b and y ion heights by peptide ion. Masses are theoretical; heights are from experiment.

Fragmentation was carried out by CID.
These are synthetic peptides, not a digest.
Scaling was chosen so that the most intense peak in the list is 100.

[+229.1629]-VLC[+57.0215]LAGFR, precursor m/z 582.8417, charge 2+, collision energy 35
175.119 | 10 "y1+"
322.187 | 3 "y2+"
329.239 | 44 "b1+"
362.184 | 19 "y6++"
379.209 | 6 "y3+"
442.323 | 23 "b2+"
450.246 | 11 "y4+"
563.330 | 13 "y5+"
602.353 | 33 "b3+"
715.437 | 40 "b4+"
723.361 | 34 "y6+"
786.474 | 61 "b5+"
836.445 | 100 "y7+"
843.496 | 65 "b6+"
990.564 | 30 "b7+"

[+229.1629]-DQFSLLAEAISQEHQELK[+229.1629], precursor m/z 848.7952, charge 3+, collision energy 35
345.197 | 24 "b1+"
376.276 | 77 "y1+"
473.256 | 13 "b2+"
489.360 | 82 "y2+"
506.785 | 5 "y6++"
570.814 | 6 "y7++"
614.330 | 34 "y8++"
618.402 | 96 "y3+"
620.324 | 35 "b3+"
706.391 | 19 "y10++"
707.356 | 30 "b4+"
746.461 | 100 "y4+"
770.912 | 2 "y11++"
806.431 | 24 "y12++"
820.440 | 79 "b5+"
862.973 | 3 "y13++"
883.520 | 87 "y5+"
899.962 | 58 "b14++"
919.515 | 7 "y14++"
933.524 | 65 "b6+"
963.031 | 2 "y15++"
963.992 | 40 "b15++"
1004.561 | 33 "b7+"
1012.562 | 42 "y6+"
1028.513 | 90 "b16++"
1036.565 | 10 "y16++"
1085.055 | 64 "b17++"
1100.594 | 12 "y17++"
1133.604 | 45 "b8+"
1140.621 | 20 "y7+"
1204.641 | 51 "b9+"
1227.653 | 58 "y8+"
1317.725 | 39 "b10+"
1340.737 | 13 "y9+"
1404.757 | 11 "b11+"
1411.774 | 11 "y10+"
1532.816 | 5 "b12+"
1540.817 | 17 "y11+"
1611.854 | 3 "y12+"
1661.858 | 25 "b13+"

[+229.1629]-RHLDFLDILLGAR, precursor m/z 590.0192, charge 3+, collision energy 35
175.119 | 1 "y1+"
246.156 | 1 "y2+"
262.169 | 3 "b2++"
303.178 | 5 "y3+"
318.711 | 4 "b3++"
376.224 | 90 "b4++"
386.271 | 3 "b1+"
416.262 | 9 "y4+"
449.758 | 10 "b5++"
506.301 | 16 "b6++"
523.330 | 1 "b2+"
529.346 | 11 "y5+"
563.814 | 100 "b7++"
620.356 | 10 "b8++"
642.430 | 35 "y6+"
676.898 | 27 "b9++"
691.893 | 3 "y12++"
733.440 | 9 "b10++"
751.441 | 1 "b4+"
757.457 | 14 "y7+"
761.951 | 9 "b11++"
797.469 | 7 "b12++"
870.541 | 5 "y8+"
898.510 | 1 "b5+"
1017.609 | 31 "y9+"
1132.636 | 2 "y10+"